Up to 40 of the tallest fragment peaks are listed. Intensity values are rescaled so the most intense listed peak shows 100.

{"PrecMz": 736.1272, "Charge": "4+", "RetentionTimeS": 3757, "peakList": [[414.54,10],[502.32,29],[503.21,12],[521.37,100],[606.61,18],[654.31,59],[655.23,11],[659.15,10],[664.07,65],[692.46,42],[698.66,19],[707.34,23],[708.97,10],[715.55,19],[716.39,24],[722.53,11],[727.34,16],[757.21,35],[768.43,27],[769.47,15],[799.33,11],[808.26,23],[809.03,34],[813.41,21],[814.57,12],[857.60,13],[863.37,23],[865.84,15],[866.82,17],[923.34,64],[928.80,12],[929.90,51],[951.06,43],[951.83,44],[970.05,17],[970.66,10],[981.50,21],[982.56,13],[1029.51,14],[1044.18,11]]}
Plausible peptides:
#1 [+229.1629]-DRPQEADGIDSVIVVDNVPQVGPDR with a sodium ion in place of a proton (+21.982 Da) (unlocalised) - weak, 40%
Observed mass: 2940.480 Da
Annotated peaks:
768.43,y7
981.50,y9
659.15,y12^2
715.55,y13^2
865.84,y16^2
951.06,y18^2
1044.18,y20^2
521.37,b7^2
606.61,b9^2
664.07,b10^2
707.34,b11^2
757.21,b12^2
813.41,b13^2
863.37,b14^2
769.47,y7 M+1
982.56,y9 M+1

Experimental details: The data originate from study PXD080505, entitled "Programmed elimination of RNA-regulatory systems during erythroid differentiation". Species listed for the study: Homo sapiens and Mus musculus. Conditions of this sample: material: sorted blood reticulocytes; method: TMT multiplexed, SPS-MS3 with FAIMS; fraction: BPRP fraction 05. The enzyme used for digestion was trypsin. The data were collected using CID fragmentation. Low-resolution MS/MS; allow 0.5 m/z on fragment masses.